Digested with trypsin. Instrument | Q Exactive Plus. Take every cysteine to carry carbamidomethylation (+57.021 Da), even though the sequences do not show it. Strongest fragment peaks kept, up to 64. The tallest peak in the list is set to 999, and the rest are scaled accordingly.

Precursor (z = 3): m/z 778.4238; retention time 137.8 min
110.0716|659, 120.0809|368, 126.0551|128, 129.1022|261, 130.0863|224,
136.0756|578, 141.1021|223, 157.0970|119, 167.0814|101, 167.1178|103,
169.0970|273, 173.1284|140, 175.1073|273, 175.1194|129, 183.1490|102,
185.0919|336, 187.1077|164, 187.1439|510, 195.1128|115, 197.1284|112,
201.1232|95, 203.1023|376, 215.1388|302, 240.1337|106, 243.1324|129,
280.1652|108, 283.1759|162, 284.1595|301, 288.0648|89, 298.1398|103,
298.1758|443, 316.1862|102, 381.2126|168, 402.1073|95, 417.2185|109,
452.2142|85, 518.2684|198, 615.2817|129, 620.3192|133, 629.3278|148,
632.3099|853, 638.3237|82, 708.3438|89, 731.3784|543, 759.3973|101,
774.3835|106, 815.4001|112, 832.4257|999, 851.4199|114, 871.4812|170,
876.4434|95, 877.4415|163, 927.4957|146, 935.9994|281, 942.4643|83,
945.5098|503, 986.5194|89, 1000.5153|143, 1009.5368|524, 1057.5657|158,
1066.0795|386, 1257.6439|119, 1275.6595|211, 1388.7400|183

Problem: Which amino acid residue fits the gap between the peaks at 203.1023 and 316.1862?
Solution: A gap of 113.0839 fits leucine or isoleucine (L/I), residue mass 113.0841.

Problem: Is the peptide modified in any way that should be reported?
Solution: Nope.

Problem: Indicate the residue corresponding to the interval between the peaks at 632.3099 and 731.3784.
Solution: The observed gap, 99.0685, agrees with the residue mass of valine (V), 99.0684.

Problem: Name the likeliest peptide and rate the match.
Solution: TTLFEERPLSTLLTVNTNQR [0.90]

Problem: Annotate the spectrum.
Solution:
y1 175.1194
y3 417.2185
y4 518.2684
y5 632.3099
y6 731.3784
y7 832.4257
y8 945.5098
y15^2+ 871.4812
y16^2+ 935.9994
y17^2+ 1009.5368
y18^2+ 1066.0795
b2 203.1023
b3 316.1862
b7 877.4415
b11 1275.6595
b12 1388.7400
y5-NH3 615.2817
y7-NH3 815.4001
y8-H2O 927.4957
y18-NH3^2+ 1057.5657
b2-H2O 185.0919
b3-H2O 298.1758
b11-H2O 1257.6439
b11-H2O^2+ 629.3278
a2 175.1073
internal-LS-CO 173.1284
internal-TL-CO 187.1439
internal-TL-H2O 197.1284
internal-LS 201.1232
internal-TL 215.1388
immonium F 120.0809